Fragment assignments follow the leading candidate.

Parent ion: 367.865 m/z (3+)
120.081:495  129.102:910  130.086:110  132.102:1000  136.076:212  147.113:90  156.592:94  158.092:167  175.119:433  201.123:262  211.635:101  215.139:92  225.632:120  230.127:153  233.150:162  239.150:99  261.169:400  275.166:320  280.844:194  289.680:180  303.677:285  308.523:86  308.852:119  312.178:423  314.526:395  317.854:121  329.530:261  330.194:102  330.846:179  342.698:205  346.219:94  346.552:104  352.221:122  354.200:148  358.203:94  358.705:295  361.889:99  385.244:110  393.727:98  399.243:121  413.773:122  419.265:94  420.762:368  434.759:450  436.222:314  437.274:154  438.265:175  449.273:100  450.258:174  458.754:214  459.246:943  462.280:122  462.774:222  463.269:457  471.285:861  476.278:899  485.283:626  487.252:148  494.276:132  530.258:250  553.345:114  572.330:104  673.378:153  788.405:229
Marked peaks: y1+ at 175.119, y2+ at 312.178, y2++ at 156.592, y3+ at 459.246, y3++ at 230.127, y4+ at 572.330, y5+ at 673.378, y6+ at 788.405, y7++ at 458.754, y8++ at 494.276, b5+ at 530.258, a2+ at 158.092, imm F at 120.081
ID: NAKDTIFHR
ID confidence: confident, 99%
Modifications: none | Theoretical neutral mass: 1100.5727 Da | Intensity explained: 23% | Bonds covered: 8 of 8 | Protein match: Bromodomain and PHD finger-containing protein 3 (BRPF3, Q9ULD4) | Protein's organism: Homo sapiens | Observed mass: 1100.573 Da

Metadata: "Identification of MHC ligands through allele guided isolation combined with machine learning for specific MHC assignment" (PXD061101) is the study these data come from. The biological material was derived from Homo sapiens. Sample details: strain: LP-1; material: cell line MHC class I immunopeptides; extract: 20% acetonitrile C18 elution. No digest: the peptides were measured without adding a protease. Peptides were fragmented with HCD and the spectra were recorded on Q Exactive.